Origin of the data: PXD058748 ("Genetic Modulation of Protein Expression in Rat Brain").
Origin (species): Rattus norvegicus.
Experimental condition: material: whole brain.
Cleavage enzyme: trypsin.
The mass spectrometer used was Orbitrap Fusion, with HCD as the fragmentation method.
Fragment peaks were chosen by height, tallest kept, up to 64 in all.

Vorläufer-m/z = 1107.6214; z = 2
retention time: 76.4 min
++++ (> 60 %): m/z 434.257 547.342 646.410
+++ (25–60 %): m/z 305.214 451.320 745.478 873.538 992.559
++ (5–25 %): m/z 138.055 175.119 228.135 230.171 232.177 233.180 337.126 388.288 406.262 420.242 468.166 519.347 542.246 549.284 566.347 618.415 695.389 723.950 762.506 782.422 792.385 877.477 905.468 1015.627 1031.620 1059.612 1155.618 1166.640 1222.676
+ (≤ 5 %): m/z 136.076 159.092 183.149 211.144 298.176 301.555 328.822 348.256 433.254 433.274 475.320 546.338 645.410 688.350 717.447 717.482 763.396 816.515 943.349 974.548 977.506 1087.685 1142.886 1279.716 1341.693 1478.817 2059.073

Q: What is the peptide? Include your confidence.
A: {"[+304.2071]-ELVVQWYPLSEDK[+304.2071]": 0.99}

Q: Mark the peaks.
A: y1 at 451.320; y2 at 566.347; y3 at 695.389; y4 at 782.422; y6 at 992.559; y7 at 1155.618; y8 at 1341.693; b1 at 434.257; b2 at 547.342; b3 at 646.410; b4 at 745.478; b5 at 873.538; b6 at 1059.612; b7 at 1222.676; y6-H2O at 974.548; a1 at 406.262; a2 at 519.347; a3 at 618.415; a4 at 717.482; a6 at 1031.620; internal-PL-CO at 183.149; internal-PL at 211.144; internal-VQ at 228.135; internal-PLS at 298.176; internal-PLSED at 542.246; imm Y at 136.076; imm W at 159.092; cleaved tag at 305.214

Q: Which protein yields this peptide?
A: Sacsin (Sacs, D4A1D3), residues 769 to 781.